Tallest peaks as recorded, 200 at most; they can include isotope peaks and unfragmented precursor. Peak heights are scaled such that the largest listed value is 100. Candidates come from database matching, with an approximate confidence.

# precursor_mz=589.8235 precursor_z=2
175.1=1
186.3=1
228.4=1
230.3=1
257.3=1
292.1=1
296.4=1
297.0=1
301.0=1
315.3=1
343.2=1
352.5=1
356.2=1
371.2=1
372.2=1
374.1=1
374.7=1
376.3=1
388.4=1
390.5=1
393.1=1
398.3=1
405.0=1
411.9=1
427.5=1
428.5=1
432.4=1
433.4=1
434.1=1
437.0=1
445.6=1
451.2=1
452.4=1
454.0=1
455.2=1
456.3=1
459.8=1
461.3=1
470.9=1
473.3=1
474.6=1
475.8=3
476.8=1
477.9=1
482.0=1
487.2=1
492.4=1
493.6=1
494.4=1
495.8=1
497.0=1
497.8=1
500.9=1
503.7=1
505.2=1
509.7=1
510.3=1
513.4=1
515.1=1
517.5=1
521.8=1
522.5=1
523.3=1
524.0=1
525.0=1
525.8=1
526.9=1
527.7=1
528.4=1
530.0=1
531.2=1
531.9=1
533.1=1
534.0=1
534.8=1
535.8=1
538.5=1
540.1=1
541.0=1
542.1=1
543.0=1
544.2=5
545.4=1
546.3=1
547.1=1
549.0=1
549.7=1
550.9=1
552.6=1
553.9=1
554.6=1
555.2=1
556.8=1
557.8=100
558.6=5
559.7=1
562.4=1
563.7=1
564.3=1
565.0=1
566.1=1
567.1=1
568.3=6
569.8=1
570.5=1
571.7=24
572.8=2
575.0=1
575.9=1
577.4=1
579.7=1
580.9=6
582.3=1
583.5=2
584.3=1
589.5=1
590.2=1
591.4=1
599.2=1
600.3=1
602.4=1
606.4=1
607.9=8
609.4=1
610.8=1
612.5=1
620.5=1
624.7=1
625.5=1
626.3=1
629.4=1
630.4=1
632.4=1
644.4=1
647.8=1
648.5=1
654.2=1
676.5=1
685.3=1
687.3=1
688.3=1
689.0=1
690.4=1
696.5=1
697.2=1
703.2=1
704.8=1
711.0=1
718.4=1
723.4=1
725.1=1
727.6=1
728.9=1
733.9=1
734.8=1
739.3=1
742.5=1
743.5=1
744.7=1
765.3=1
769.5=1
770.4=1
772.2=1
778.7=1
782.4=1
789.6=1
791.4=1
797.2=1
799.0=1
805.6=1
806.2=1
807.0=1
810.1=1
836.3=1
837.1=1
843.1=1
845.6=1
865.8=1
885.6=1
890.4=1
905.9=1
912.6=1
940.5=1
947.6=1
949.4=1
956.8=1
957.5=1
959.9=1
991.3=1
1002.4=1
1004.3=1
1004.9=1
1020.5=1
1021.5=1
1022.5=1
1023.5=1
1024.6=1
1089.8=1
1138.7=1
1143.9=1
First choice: not identified
Measured neutral mass: 1177.632 Da

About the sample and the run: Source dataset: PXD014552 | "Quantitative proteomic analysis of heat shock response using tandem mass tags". Organism: Saccharomyces cerevisiae. Yeast proteome changes during the heat shock response were quantified with TMT 2-plex labelling to assess the precision of peptide-level quantitation using multinotch MS3. Each labelled mix combines two conditions, was fractionated by basic-pH reversed-phase chromatography, and was analysed as a series of fractions; three such experiments were run. Sample details: run type: fraction series; method: TMT 2-plex, multinotch SPS-MS3, Orbitrap Fusion; fraction: super-fraction 6. MS2 resolution: low (0.5 m/z tolerance).